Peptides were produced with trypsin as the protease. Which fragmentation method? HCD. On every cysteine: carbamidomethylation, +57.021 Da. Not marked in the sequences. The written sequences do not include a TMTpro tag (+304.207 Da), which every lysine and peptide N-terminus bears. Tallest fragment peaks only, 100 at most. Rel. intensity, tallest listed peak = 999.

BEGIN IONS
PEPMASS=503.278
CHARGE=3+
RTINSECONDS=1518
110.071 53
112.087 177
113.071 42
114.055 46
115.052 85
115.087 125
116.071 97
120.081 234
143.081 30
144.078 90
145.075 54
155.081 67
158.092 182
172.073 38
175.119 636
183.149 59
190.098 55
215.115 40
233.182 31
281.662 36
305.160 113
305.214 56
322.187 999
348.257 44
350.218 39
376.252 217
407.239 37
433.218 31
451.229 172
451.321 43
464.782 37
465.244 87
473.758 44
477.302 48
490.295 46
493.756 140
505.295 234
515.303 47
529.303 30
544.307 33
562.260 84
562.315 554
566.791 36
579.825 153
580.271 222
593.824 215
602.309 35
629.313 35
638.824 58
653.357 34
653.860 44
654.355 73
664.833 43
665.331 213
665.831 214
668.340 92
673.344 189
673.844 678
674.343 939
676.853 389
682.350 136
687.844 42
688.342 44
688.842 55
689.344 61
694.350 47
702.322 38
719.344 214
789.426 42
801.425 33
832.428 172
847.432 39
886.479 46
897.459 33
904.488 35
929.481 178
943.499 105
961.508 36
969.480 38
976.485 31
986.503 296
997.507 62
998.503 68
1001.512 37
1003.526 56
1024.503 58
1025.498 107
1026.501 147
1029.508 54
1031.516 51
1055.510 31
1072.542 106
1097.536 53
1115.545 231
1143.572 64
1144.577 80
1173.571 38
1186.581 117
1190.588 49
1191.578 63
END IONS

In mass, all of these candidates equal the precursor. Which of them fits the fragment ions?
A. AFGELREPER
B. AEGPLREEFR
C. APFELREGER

B
b and y ions matched to peaks: 3 for A, 13 for B and 3 for C.

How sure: secure, 99%
Fragment matches:
* 322.19 = y2
* 175.12 = y1
* 562.32 = b3
* 986.50 = y8-NH3
* 120.08 = imm(F)
* 505.30 = b2
* 1115.55 = y9-NH3
* 580.27 = y4
* 376.25 = b1
* 593.82 = b8++
* 719.34 = y5-NH3
* 158.09 = y1-NH3
* 929.48 = y7-NH3
* 112.09 = imm(R-NH3)
* 451.23 = y3
* 832.43 = y6-NH3
* 493.76 = y8-NH3++
* 305.16 = y2-NH3
* 465.24 = y7-NH3++
* 562.26 = y4-H2O
* 155.08 = internal GP
* 305.21 = cleaved tag
* 1003.53 = y8
* 477.30 = a2
* 348.26 = a1
* 473.76 = y7++
* 464.78 = b6++
* 566.79 = y9++
* 544.31 = b3-H2O
* 433.22 = y3-H2O
* 529.30 = b7++